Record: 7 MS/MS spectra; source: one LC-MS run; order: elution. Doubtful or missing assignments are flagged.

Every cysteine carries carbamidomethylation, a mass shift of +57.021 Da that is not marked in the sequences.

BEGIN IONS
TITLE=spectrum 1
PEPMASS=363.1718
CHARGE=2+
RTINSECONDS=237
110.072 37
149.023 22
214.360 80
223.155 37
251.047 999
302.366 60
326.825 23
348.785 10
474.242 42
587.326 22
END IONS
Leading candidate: no reliable match

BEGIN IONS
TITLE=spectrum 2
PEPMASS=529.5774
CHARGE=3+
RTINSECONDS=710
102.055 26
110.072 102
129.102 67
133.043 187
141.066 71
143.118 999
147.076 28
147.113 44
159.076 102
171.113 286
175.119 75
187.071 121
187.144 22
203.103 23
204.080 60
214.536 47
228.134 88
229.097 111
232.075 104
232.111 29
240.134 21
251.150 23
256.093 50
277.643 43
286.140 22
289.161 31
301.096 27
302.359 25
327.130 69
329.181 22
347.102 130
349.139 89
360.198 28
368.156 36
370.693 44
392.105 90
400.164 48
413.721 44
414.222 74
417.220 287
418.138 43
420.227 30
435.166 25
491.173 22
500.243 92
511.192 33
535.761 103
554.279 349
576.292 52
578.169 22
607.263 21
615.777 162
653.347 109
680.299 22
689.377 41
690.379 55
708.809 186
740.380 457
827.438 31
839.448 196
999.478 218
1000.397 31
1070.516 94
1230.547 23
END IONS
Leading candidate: no reliable match

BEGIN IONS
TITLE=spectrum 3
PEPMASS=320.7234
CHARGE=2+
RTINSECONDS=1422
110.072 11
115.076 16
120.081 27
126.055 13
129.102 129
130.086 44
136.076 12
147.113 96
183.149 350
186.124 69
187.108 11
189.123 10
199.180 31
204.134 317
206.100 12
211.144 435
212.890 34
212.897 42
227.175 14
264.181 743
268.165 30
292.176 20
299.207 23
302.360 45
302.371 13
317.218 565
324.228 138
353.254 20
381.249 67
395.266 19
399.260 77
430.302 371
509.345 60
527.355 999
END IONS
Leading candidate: no peptide assigned

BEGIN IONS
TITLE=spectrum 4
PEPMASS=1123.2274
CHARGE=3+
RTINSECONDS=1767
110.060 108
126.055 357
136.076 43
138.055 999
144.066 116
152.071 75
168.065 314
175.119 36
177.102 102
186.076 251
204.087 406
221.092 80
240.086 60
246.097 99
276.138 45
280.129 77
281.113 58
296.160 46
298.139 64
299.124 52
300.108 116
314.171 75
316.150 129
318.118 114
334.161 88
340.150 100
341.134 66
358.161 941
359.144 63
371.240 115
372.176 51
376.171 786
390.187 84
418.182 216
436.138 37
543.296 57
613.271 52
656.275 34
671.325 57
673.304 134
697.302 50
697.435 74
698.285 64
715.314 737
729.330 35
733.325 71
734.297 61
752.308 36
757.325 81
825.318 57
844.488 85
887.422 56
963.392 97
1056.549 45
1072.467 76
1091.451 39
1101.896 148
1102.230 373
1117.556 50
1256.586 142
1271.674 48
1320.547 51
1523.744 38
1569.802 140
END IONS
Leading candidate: SREELGNTPSANPGIM[+15.9949]KPNSPNFTDNLVPVR - 0.90
Modifications: oxidation on M16; Chemical formula: C143H231N43O49S; Theoretical neutral mass: 3366.6627 Da; Precursor mass error: -0.7 ppm
Assigned peaks:
  175.119 y1 +R
  371.240 y3 +PV
  697.435 y6 +NLV
  1271.674 y11
  1569.802 y14 +PNS
  1056.549 y19 2+
  887.422 b8
  1256.586 b12
  1523.744 b15 +PGI
  1101.896 precursor-CH4SO 3+
  1117.556 precursor-NH3 3+
  1102.230 precursor-CH4SO 3+ isotope

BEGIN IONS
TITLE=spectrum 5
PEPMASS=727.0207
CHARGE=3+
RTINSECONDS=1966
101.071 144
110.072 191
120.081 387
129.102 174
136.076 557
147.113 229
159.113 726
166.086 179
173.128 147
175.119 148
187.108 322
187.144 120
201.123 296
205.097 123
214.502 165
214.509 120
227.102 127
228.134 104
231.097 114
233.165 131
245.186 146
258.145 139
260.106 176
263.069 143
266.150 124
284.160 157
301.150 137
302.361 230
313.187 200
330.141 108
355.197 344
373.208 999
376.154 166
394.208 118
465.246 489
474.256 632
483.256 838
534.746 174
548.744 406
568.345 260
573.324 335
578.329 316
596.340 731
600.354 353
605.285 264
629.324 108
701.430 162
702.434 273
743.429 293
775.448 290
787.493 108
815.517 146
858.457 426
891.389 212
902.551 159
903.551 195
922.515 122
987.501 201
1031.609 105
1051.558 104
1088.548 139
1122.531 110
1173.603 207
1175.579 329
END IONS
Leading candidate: none found

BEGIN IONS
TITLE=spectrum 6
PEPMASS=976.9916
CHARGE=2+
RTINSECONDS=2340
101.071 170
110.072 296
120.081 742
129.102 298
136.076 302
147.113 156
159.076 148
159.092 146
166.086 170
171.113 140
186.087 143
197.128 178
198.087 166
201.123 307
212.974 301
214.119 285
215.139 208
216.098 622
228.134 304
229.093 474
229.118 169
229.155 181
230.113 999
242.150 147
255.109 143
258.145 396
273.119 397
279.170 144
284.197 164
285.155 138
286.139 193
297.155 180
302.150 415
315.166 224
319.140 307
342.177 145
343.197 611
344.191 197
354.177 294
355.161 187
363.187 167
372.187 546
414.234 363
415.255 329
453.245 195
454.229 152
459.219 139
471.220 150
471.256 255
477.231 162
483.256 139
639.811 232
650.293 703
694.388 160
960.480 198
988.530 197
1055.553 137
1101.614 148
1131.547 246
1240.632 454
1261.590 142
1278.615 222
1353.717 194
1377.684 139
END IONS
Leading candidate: TQLASAM[+15.9949]QLNGFVVNTGVS - 0.99
Modifications: oxidation on M7; Chemical formula: C83H137N23O29S; Theoretical neutral mass: 1951.9673 Da; Precursor mass error: +0.7 ppm
Assigned peaks:
  363.187 y4
  477.231 y5 +N
  230.113 b2 +TQ
  343.197 b3 +L
  414.234 b4 +A
  960.480 b9
  1131.547 b11 +NG
  1278.615 b12 +F
  1377.684 b13 +V
  459.219 y5-H2O
  483.256 b5-H2O
  1261.590 b12-NH3
  255.109 int. NTG-H2O
  258.145 int. TGV
  273.119 int. NTG
  285.155 int. LNG
  297.155 int. VNT-H2O
  315.166 int. VNT
  319.140 int. NGF
  372.187 int. VNTG
  101.071 Imm-Q
  120.081 Imm-F

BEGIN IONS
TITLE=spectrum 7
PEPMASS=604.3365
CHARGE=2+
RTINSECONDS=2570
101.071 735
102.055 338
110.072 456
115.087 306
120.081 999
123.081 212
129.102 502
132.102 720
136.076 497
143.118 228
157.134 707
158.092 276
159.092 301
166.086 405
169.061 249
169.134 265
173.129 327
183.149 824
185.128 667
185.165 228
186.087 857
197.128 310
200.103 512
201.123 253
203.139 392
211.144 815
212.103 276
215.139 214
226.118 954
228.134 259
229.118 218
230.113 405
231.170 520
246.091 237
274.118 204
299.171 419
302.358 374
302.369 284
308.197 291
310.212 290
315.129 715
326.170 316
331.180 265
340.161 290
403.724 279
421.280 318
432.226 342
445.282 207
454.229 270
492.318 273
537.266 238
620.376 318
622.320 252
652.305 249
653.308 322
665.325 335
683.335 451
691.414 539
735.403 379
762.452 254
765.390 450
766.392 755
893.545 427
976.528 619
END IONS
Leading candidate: no confident match

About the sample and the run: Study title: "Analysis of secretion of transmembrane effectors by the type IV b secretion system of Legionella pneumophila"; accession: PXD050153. This sample is of Legionella pneumophila origin. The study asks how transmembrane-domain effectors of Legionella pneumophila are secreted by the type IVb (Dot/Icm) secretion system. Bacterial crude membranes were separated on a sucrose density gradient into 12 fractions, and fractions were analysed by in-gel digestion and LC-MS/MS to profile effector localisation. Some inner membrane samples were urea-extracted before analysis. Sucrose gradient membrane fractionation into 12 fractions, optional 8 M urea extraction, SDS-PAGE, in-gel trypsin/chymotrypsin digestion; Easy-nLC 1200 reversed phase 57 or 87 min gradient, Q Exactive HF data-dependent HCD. Enzymatic digestion was performed using trypsin. Ions fragmented via HCD.